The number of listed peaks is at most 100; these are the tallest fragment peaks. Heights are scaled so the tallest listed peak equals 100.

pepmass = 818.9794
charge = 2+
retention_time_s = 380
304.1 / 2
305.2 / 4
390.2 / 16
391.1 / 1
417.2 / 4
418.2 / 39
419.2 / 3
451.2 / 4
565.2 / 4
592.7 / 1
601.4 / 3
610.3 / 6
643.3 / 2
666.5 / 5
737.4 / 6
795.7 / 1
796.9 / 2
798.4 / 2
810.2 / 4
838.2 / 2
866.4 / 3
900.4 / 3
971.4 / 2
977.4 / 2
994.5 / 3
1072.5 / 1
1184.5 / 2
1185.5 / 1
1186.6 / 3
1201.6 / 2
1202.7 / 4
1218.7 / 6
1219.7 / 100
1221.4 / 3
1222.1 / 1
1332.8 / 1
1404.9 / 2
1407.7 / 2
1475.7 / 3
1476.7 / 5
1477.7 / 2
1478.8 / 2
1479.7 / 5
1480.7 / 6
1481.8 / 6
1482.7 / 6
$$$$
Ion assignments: 390.2: a1; 418.2: b1; 419.2: b1 iso1; 451.2: y1; 565.2: y2; 601.4: y8-H2O^2; 610.3: y8^2; 643.3: b3; 666.5: y3; 737.4: y4; 866.4: y5; 900.4: b5; 971.4: b6; 994.5: y6; 1072.5: b7; 1186.6: b8; 1201.6: y8-H2O; 1202.7: y8-NH3; 1219.7: y8
Candidate: (+304.21)-IPQQEATNK(+304.21), almost certain, 99%
Error: +2.3 ppm; Share of listed intensity explained: 73%; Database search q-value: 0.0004; Source protein: ATP-dependent 6-phosphofructokinase subunit alpha (PFK1, P16861); Protein positions: 81-89; Neutral mass: 1635.944 Da

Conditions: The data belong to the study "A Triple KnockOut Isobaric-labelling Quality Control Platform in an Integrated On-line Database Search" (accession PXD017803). The sample comes from Saccharomyces cerevisiae. The protease used was trypsin. Precursor fragmentation: CID. Fragment masses are of low resolution, good to about 0.5 m/z.